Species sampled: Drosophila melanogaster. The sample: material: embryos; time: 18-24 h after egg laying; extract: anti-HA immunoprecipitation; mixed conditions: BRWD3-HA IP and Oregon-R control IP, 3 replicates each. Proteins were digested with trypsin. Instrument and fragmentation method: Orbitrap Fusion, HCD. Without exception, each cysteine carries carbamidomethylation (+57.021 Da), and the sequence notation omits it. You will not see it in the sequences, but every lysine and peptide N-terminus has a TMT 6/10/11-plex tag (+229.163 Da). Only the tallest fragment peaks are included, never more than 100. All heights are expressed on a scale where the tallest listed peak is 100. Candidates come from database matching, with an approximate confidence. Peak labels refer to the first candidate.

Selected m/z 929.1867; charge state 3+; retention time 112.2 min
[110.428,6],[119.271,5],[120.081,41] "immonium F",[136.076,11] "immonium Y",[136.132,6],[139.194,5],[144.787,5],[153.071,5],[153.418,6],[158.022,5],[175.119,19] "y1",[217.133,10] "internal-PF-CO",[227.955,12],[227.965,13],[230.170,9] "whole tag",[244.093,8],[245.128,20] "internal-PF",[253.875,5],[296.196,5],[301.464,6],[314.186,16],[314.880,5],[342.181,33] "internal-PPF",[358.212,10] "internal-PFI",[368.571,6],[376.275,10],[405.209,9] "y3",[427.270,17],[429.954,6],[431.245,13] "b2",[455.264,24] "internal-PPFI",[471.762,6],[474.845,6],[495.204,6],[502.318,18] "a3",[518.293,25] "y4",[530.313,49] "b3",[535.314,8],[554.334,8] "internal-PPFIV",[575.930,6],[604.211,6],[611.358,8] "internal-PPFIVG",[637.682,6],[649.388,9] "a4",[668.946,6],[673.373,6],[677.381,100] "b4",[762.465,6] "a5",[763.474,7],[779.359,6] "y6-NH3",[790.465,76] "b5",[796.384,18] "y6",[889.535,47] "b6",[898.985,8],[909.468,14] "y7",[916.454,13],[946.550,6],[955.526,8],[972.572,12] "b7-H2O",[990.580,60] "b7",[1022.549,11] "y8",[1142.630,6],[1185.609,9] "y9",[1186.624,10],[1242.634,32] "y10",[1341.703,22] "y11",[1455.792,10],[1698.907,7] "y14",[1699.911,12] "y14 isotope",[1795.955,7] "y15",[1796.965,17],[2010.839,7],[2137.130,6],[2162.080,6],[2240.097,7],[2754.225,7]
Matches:
1. SNVFIVTPPFIVGYLIYDLTER (prob. 99%)
Theoretical neutral mass: 2784.5305 Da
Mass error: +2.8 ppm
Share of listed intensity explained: 70%
Cleavages seen: 16 of 21
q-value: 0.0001
Precursor neutral mass: 2784.538 Da
Order not shown by the fragments: S1-N2, P9-I11, Y17-D18, T20-E21